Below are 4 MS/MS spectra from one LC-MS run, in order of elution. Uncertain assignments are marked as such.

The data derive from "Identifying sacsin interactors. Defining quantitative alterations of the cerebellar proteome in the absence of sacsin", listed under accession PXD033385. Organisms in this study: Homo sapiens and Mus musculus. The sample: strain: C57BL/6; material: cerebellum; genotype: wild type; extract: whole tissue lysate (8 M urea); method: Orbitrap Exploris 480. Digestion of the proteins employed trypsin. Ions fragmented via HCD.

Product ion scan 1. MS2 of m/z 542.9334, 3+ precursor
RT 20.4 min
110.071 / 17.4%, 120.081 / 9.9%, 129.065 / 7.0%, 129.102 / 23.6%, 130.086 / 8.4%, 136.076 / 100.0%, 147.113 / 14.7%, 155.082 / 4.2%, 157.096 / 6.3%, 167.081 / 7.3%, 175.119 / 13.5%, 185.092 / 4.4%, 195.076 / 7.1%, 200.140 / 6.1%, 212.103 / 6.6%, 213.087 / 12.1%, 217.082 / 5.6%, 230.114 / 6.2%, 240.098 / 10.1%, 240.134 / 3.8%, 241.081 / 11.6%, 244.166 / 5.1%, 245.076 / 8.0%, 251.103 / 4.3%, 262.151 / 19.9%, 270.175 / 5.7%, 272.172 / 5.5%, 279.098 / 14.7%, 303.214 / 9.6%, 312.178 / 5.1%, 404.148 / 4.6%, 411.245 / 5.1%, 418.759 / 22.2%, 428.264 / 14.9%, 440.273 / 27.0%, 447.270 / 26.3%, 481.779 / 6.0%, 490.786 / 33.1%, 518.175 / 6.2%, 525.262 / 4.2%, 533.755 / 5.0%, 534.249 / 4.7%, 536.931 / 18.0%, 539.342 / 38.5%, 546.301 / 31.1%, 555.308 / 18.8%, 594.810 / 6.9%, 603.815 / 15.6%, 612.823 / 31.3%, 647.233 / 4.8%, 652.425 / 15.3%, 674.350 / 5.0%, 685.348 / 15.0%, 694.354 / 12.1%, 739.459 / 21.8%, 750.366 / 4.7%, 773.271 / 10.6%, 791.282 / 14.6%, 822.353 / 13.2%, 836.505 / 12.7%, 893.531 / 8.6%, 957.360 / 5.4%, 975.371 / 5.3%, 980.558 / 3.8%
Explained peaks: 110.071 is Imm-H | 129.102 is y1-H2O | 130.086 is y1-NH3 | 136.076 is Imm-Y | 147.113 is y1 | 155.082 is GP internal | 157.096 is PS-CO internal | 167.081 is PS-H2O internal | 185.092 is PS internal | 217.082 is ES internal | 230.114 is a2 | 240.098 is b2-H2O | 241.081 is b2-NH3 | 270.175 is y4++ | 303.214 is y2 | 404.148 is b3-NH3 | 418.759 is y7++ | 440.273 is y3 | 447.270 is y8++ | 481.779 is y9-H2O++ | 490.786 is y9++ | 536.931 is p-H2O+++ | 539.342 is y4 | 546.301 is y10-H2O++ | 555.308 is y10++ | 594.810 is y11-H2O++ | 603.815 is y11++ | 647.233 is b5 | 652.425 is y5 | 685.348 is y12++ | 739.459 is y6 | 773.271 is b7-H2O | 791.282 is b7 | 836.505 is y7 | 893.531 is y8 | 957.360 is b9-H2O | 975.371 is b9 | 980.558 is y9
Assignment: QEYD[Dehydrated]ESGPSIVHRK (35%); alternatively QEYDES[Dehydrated]GPSIVHRK (25%); alternatively QEYDE[Dehydrated]SGPSIVHRK (25%)
Measured neutral mass: 1625.778 Da

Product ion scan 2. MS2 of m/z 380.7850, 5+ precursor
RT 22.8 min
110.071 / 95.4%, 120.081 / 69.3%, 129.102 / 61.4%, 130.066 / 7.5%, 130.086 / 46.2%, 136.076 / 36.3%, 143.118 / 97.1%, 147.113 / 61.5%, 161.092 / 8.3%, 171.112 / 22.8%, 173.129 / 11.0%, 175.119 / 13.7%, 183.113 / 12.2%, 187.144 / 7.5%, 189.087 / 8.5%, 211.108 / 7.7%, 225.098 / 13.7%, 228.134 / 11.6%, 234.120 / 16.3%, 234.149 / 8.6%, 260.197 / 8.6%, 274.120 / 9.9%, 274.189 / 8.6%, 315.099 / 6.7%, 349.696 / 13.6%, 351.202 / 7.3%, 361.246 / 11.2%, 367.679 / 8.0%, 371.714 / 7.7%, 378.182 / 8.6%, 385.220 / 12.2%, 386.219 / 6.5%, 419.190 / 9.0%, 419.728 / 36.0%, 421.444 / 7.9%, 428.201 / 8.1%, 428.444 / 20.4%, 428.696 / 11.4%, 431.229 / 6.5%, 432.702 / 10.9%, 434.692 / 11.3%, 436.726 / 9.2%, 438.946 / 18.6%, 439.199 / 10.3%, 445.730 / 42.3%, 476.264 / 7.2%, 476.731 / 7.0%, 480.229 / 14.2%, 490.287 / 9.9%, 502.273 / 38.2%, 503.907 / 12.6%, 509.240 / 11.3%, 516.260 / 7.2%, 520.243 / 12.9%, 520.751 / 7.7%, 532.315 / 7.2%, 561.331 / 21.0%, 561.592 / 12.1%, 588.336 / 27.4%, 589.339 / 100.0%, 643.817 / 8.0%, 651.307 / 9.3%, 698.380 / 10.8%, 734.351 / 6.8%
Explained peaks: 110.071 is Imm-H | 120.081 is Imm-F | 129.102 is y1-H2O | 130.086 is y1-NH3 | 136.076 is Imm-Y | 147.113 is y1 | 211.108 is b2-NH3 | 228.134 is b2 | 260.197 is y2 | 349.696 is y6++ | 361.246 is y3 | 431.229 is y7++ | 480.229 is y12+++ | 490.287 is y4 | 509.240 is y13+++ | 561.331 is y5 | 651.307 is y11++ | 698.380 is y6
Assignment: LNFSHGTH[Oxidation]EYHAETIK (55%); alternatively LNFSH[Oxidation]GTHEYHAETIK (15%)
Measured neutral mass: 1898.889 Da

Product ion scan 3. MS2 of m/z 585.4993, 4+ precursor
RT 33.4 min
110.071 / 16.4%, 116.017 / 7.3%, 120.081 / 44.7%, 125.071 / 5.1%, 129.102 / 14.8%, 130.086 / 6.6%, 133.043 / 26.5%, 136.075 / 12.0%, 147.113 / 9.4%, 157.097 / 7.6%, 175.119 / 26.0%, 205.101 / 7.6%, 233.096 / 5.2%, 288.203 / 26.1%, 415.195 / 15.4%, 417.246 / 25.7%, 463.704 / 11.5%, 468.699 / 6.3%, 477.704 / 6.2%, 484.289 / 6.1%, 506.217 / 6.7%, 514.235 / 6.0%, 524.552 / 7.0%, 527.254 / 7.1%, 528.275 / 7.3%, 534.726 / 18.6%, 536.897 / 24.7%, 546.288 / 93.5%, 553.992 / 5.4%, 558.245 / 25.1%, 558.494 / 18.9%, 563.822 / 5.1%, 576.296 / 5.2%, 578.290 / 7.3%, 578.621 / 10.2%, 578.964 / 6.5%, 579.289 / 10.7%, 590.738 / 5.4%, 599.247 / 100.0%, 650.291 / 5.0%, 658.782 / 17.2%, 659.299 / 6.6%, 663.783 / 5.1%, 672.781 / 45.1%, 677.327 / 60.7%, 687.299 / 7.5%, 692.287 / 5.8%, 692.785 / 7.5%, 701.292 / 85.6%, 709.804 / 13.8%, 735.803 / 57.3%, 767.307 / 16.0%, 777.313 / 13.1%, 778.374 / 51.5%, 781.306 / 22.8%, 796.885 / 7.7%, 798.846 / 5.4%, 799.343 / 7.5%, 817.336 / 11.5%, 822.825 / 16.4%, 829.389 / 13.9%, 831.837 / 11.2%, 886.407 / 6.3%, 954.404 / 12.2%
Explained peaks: 110.071 is Imm-H | 120.081 is Imm-F | 133.043 is Imm-C(cam) | 175.119 is y1 | 205.101 is TM-CO internal | 233.096 is TM internal | 288.203 is y2 | 417.246 is y3 | 468.699 is b8-H2O++ | 477.704 is b8++ | 506.217 is b9++ | 514.235 is b4 | 528.275 is y4-H2O | 534.726 is b10++ | 546.288 is y4 | 590.738 is b11-NH3++ | 599.247 is b11++ | 663.783 is b12-H2O++ | 672.781 is b12++ | 677.327 is y5 | 692.287 is b13-H2O++ | 692.785 is b13-NH3++ | 701.292 is b13++ | 778.374 is y6 | 781.306 is b14++ | 817.336 is b7 | 822.825 is b15-H2O++ | 831.837 is b15++ | 954.404 is b8
Assignment: N[Deamidated]QRNESSHGGEFGC[Carbamidomethyl]TMEELR (50%); alternatively NQRN[Deamidated]ESSHGGEFGC[Carbamidomethyl]TMEELR (40%); alternatively NQ[Deamidated]RNESSHGGEFGC[Carbamidomethyl]TMEELR (10%)
Measured neutral mass: 2337.968 Da

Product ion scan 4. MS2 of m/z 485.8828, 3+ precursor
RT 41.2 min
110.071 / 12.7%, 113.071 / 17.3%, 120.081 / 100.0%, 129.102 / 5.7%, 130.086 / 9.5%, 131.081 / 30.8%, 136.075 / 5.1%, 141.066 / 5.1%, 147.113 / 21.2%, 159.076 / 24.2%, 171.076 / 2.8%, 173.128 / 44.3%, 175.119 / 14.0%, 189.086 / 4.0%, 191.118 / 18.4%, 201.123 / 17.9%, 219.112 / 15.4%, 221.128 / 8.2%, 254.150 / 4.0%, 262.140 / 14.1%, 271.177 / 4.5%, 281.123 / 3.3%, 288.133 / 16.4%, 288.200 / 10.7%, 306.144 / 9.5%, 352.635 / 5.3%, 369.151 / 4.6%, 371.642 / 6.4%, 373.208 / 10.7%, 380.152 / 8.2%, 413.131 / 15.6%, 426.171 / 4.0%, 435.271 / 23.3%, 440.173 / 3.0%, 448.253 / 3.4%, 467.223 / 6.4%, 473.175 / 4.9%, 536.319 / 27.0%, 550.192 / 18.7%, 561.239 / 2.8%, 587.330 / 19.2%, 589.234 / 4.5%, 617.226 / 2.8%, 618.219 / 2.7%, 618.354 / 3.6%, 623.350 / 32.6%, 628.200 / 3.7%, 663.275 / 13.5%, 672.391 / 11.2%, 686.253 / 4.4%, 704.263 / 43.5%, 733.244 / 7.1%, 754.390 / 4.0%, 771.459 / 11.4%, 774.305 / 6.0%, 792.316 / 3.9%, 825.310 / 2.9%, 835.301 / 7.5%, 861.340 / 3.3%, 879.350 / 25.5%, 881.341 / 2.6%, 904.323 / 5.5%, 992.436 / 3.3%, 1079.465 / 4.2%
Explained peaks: 110.071 is Imm-H | 120.081 is Imm-F | 129.102 is y1-H2O | 130.086 is y1-NH3 | 131.081 is a2 | 141.066 is b2-H2O | 147.113 is y1 | 159.076 is b2 | 173.128 is SL-CO internal | 191.118 is FA-CO internal | 201.123 is SL internal | 219.112 is FA internal | 262.140 is y2 | 288.133 is b3-H2O | 306.144 is b3 | 413.131 is y3 | 467.223 is SELH internal | 550.192 is y4 | 663.275 is y5 | 774.305 is y6-H2O | 792.316 is y6 | 861.340 is y7-H2O | 879.350 is y7 | 992.436 is y8 | 1079.465 is y9
Assignment: GTFASLSELHC[Trioxidation]DK (90%)
Molecular formula: C60H94N16O24S | Backbone bonds with an ion: 11 of 12 | Measured neutral mass: 1454.627 Da | Order not shown by the fragments: G1-T2